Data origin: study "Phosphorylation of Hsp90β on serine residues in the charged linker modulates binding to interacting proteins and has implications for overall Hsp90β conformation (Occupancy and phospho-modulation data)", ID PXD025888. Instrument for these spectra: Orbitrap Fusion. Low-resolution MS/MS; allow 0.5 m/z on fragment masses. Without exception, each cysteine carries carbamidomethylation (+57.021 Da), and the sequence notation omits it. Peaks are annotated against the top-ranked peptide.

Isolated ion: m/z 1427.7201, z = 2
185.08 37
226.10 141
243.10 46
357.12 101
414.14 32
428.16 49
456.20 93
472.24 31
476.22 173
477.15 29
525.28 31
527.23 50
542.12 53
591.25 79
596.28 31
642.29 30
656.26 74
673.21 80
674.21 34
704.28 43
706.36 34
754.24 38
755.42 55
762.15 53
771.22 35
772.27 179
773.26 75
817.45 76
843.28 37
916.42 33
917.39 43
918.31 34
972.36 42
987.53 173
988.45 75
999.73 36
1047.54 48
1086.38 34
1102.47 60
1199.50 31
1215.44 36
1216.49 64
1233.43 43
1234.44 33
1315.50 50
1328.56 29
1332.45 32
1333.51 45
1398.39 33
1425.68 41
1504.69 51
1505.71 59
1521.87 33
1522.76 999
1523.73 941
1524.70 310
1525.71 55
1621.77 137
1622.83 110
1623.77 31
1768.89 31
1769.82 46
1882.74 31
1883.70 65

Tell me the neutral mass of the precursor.
2853.426 Da, calculated as (m/z − 1.00728) × 2.

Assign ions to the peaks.
476.22 = y3; 591.25 = y4; 704.28 = y5; 817.45 = y6; 916.42 = y7; 987.53 = y8; 1102.47 = y9; 1328.56 = y11; 1425.68 = y12; 1522.76 = y13; 1768.89 = y15; 414.14 = b4; 542.12 = b5; 673.21 = b6; 772.27 = b7; 843.28 = b8; 972.36 = b9; 1086.38 = b10; 1233.43 = b11; 1332.45 = b12; 1504.69 = y13-H2O; 1505.71 = y13-NH3; 525.28 = b5-NH3; 656.26 = b6-NH3; 754.24 = b7-H2O; 1215.44 = b11-H2O; 1216.49 = b11-NH3; 1315.50 = b12-NH3; 1621.77 = b15-H2O or y14; 477.15 = y3 M+1; 674.21 = b6 M+1; 773.26 = b7 M+1; 988.45 = y8 M+1; 1234.44 = b11 M+1; 1523.73 = y13 M+1

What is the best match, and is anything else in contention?
SNDPQMVAENFVPPLLDAVLIDYQR(+10.01)
Probability: 0.99

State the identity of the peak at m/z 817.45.
What appears at m/z 817.45 is y6, namely the last 6 residues (LIDYQR), charge 1+.

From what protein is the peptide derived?
Exportin-1 (XPO1, O14980), residues 766 to 790.

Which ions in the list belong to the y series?
y3, y4, y5, y6, y7, y8, y9, y11, y12, y13 and y15.